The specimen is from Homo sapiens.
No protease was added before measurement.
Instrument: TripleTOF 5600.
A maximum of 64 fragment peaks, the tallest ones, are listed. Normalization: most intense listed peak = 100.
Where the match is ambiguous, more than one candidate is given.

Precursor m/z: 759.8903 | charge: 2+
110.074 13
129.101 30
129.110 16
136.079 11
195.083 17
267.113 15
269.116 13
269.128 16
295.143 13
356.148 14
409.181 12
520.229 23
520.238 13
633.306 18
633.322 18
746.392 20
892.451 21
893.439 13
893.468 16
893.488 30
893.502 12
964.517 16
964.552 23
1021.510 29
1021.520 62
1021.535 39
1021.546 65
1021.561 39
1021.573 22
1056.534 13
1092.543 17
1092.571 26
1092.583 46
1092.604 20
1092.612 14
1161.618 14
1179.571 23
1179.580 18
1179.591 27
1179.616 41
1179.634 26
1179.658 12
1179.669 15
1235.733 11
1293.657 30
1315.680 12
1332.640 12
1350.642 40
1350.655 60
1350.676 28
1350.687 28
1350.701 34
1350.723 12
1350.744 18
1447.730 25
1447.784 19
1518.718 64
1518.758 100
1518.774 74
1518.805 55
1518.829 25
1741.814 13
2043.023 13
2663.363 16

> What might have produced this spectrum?
  APGNSAGAFLIRESE (secure)

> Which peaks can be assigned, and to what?
y4 = 520.238, y5 = 633.322, y6 = 746.392, y7 = 893.468, y8 = 964.517, y9 = 1021.535, y10 = 1092.571, y11 = 1179.591, y12 = 1293.657, y13 = 1350.655, y14 = 1447.730, y11-H2O = 1161.618, y13-H2O = 1332.640, b5-H2O = 409.181, prec = 1518.758

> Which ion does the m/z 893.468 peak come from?
m/z 893.468: y7, the last 7 residues (FLIRESE), charge 1+.

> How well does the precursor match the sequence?
Calculated m/z 759.8810 implies an error of +12.3 ppm.

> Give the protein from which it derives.
Tyrosine-protein kinase Lyn (LYN, P07948), residues 145 to 159.